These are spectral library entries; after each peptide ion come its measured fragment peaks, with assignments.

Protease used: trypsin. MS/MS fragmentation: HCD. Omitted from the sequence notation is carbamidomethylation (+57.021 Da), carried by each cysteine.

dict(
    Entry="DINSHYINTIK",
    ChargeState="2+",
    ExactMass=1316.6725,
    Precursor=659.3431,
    ms2={147.112: (447, "y1"), 156.102: 58, 158.091: 61, 162.088: 77, 175.119: 228, 186.088: 62, 195.087: 80, 201.123: (1000, "a2"), 202.083: (64, "internal NS"), 216.097: (66, "internal NT"), 225.096: (88, "internal SH"), 228.134: (75, "internal IN"), 229.118: (177, "b2"), 246.156: 268, 260.199: (99, "y2"), 276.164: 124, 306.123: 53, 306.894: 51, 334.135: 50, 339.137: 89, 343.162: (67, "b3"), 361.245: (59, "y3"), 385.251: 60, 388.161: (93, "internal SHY"), 436.231: (59, "y7-NH3²⁺"), 444.749: (137, "y7²⁺"), 467.633: 53, 475.294: (97, "y4"), 488.264: (71, "y8²⁺"), 492.239: 70, 502.199: (69, "internal NSHY"), 520.749: (68, "b9-H2O²⁺"), 536.784: 63, 539.262: 130, 545.286: (144, "y9²⁺"), 560.279: 353, 567.247: (167, "b5"), 588.367: (119, "y5"), 589.348: 64, 607.808: 86, 615.288: 117, 641.831: 62, 650.831: (82, "prec-NH3²⁺"), 702.310: 74, 730.315: (239, "b6"), 742.386: 64, 751.433: (222, "y6"), 822.409: 75, 826.387: 68, 843.397: (171, "b7"), 888.493: (127, "y7"), 899.477: 55, 957.448: (134, "b8"), 975.523: (164, "y8"), 1040.479: (112, "b9-H2O"), 1041.470: (72, "b9-NH3"), 1058.474: (57, "b9"), 1071.562: (65, "y9-H2O"), 1089.562: (119, "y9"), 1090.586: 89, 1197.063: 98}
)
Confidence: secure

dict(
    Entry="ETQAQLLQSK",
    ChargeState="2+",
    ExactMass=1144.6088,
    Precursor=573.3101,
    ms2={129.065: 158, 129.102: (266, "y1-H2O"), 130.086: (159, "y1-NH3"), 140.070: 486, 147.113: (319, "y1"), 155.081: 111, 158.094: 168, 167.080: 120, 182.092: 128, 185.091: 439, 187.143: 626, 195.076: 457, 197.125: 143, 200.102: (390, "internal QA"), 202.081: 191, 203.102: (303, "a2"), 209.215: 123, 212.102: (144, "internal TQ-H2O"), 213.086: (421, "b2-H2O"), 214.153: (102, "internal QL-CO"), 215.139: 418, 216.134: (175, "y2-H2O"), 225.955: 98, 230.114: (305, "internal TQ"), 231.098: (135, "b2"), 234.143: (802, "y2"), 238.180: 110, 242.149: (185, "internal QL"), 244.140: 107, 245.125: 192, 297.118: 234, 311.134: 406, 313.187: (203, "internal AQL"), 323.134: 817, 329.181: (229, "internal LQS"), 341.147: (1000, "b3-H2O"), 342.139: 529, 344.191: (347, "y3-H2O"), 345.175: (509, "y3-NH3"), 355.233: (167, "internal QLL"), 359.167: 613, 362.204: (658, "y3"), 412.181: (487, "b4-H2O"), 424.215: 154, 449.259: (466, "y8-H2O²⁺"), 475.287: (828, "y4"), 490.281: 175, 516.258: 181, 529.271: 271, 538.271: 143, 555.289: 345, 556.275: 447, 588.369: (763, "y5"), 654.328: 154, 698.425: (123, "y6-H2O"), 699.406: (352, "y6-NH3"), 716.421: (573, "y6"), 787.470: (861, "y7"), 898.488: (191, "y8-NH3"), 915.524: (175, "y8")}
)
Confidence: secure